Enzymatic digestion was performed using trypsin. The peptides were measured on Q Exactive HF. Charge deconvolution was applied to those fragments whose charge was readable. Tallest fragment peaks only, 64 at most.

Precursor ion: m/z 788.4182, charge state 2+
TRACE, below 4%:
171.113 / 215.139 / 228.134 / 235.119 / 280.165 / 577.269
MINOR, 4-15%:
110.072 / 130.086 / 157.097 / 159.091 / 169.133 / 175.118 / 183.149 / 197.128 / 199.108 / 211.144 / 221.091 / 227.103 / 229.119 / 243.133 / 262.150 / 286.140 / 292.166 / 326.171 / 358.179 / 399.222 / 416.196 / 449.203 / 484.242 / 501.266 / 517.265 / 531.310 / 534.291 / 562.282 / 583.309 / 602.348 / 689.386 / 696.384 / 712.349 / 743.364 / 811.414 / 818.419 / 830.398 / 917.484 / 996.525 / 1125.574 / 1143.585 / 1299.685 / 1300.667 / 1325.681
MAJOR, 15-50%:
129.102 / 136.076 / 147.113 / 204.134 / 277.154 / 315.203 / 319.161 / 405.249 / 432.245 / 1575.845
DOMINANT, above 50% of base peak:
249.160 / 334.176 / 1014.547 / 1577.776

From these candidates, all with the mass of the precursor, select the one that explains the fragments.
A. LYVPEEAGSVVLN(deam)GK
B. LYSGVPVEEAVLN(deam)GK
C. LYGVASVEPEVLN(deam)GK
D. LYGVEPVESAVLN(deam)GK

Choice D, LYGVEPVESAVLN(deam)GK. Matched b and y fragment ions: 7 for A, 8 for B, 9 for C and 15 for D.

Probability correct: 99%
Annotated peaks: 147.11 (y1); 204.13 (y2); 319.16 (y3); 432.25 (y4); 531.31 (y5); 602.35 (y6); 689.39 (y7); 818.42 (y8); 917.48 (y9); 1014.55 (y10); 1143.59 (y11); 1299.69 (y13); 277.15 (b2); 334.18 (b3); 562.28 (b5); 129.10 (y1-18); 130.09 (y1-17); 996.53 (y10-18); 1125.57 (y11-18); 249.16 (a2); 534.29 (a5); 157.10 (GV internal); 169.13 (PV-28 internal); 171.11 (AV internal); 197.13 (PV internal); 199.11 (EP-28 internal); 221.09 (YG internal); 227.10 (EP internal); 229.12 (VE internal); 286.14 (GVE internal); 326.17 (VEP internal); 399.22 (AVLN(deam) internal); 449.20 (YGVE internal); 484.24 (PVESA internal); 583.31 (PVESAV internal); 136.08 (Y immonium)